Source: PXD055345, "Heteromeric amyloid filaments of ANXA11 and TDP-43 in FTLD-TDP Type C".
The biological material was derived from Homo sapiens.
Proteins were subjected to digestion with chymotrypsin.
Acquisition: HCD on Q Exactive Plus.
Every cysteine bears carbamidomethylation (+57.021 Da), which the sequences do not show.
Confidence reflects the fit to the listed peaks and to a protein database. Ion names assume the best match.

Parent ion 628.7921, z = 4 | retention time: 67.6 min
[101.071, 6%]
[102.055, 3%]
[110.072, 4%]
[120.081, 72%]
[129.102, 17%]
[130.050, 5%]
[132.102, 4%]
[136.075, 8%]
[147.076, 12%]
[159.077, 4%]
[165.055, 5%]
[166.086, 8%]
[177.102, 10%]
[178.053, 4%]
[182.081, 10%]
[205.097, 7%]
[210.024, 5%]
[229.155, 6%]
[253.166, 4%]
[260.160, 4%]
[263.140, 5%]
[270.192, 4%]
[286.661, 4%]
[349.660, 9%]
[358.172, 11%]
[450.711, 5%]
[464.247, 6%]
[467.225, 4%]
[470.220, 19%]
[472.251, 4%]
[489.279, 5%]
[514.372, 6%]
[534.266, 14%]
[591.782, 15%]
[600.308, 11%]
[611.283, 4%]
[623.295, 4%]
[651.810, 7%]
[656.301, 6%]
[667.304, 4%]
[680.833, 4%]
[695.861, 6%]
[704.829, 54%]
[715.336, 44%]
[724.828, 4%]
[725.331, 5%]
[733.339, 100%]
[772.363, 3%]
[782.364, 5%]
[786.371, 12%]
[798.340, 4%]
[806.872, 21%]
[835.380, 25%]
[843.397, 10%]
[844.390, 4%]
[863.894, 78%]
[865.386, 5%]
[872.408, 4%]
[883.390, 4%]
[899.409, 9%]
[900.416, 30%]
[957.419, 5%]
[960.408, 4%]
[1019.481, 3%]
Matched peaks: 182.081 -> y_1 +Y, 467.225 -> y_3 +RE, 667.304 -> y_5 +AE, 798.340 -> y_6 +M, 534.266 -> y_8 2+ +RL, 591.782 -> y_9 2+ +D, 656.301 -> y_10 2+ +E, 704.829 -> y_11 2+ +P, 470.220 -> y_11 3+, 733.339 -> y_12 2+ +G, 806.872 -> y_13 2+ +F, 835.380 -> y_14 2+ +G, 863.894 -> y_15 2+ +G, 899.409 -> y_16 2+ +A, 270.192 -> b_2 +LR, 472.251 -> b_4 +DS, 600.308 -> b_5 +Q, 715.336 -> b_6 +D, 358.172 -> b_6 2+, 786.371 -> b_7 +A, 843.397 -> b_8 +G, 900.416 -> b_9 +G, 450.711 -> b_9 2+, 724.828 -> y_12-NH3 2+, 253.166 -> b_2-NH3, 349.660 -> b_6-NH3 2+, 883.390 -> b_9-NH3, 177.102 -> internal GF-CO, 205.097 -> internal GF, 101.071 -> imm(Q), 102.055 -> imm(E), 120.081 -> imm(F), 136.075 -> imm(Y), 725.331 -> y_12-NH3 2+ isotope
Candidate: LRDSQDAGGFGPEDRLMAEREY - 0.99
Modifications: none | Calculated mass: 2511.1448 Da | Intensity explained: 79% | Protein's organism: Homo sapiens | Observed mass: 2511.139 Da | Stretches of unproven order: L1-R2, D3-S4, R15-L16, A18-E19, R20-E21